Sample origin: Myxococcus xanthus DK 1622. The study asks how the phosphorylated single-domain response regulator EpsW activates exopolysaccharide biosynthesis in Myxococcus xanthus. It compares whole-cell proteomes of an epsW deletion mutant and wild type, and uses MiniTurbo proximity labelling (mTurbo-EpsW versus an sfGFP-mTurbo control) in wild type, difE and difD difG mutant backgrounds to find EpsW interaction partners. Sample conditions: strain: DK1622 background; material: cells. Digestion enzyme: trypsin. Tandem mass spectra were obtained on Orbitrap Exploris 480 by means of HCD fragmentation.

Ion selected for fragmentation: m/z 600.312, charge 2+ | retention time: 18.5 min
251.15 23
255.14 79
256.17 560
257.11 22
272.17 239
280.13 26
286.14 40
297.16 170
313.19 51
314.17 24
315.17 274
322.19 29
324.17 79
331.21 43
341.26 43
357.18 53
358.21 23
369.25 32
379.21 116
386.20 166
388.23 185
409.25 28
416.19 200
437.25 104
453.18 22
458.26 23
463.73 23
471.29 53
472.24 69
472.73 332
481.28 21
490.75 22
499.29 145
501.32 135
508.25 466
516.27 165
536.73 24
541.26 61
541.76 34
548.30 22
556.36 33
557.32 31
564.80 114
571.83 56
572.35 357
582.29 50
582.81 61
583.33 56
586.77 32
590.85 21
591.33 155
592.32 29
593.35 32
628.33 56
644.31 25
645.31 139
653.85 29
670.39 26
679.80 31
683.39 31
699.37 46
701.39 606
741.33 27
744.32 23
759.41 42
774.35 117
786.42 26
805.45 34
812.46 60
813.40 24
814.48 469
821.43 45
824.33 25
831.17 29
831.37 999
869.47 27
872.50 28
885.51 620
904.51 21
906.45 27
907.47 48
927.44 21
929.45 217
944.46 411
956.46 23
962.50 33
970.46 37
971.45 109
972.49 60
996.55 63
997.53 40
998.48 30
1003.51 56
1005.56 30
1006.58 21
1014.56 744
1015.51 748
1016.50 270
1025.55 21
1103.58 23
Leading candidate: ALALGEEHGFR
Assignment confidence: high, 99%
Modifications: none
Elemental formula: C53H82N16O16
Cleavages seen: 9 of 10
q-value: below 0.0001
From protein: Vitamin B12-dependent ribonucleotide reductase (MXAN_2925, Q1D887)
Position in protein: 535-545
Species: Myxococcus xanthus
Order taken from the database: F10-R11
Assigned peaks:
mz,ion
831.37,y7
256.17,b3
508.25,y9 2+
944.46,y8
472.73,y8 2+
416.19,y7 2+
516.27,y4
645.31,y5
774.35,y6
379.21,y3
564.80,y10 2+
341.26,a4
369.25,b4
998.48,y9-NH3
322.19,y2
463.73,y8-H2O 2+
Probably co-isolated: GKEALEALGGVR/2 at m/z 600.34, with b3 315.17, y3 331.21, b4 386.20, y4 388.23, y5 501.32, y6 572.35, b6 628.33, b7 699.37, y7 701.39, y8 814.48, b9 869.47, y9 885.51, y10 1014.56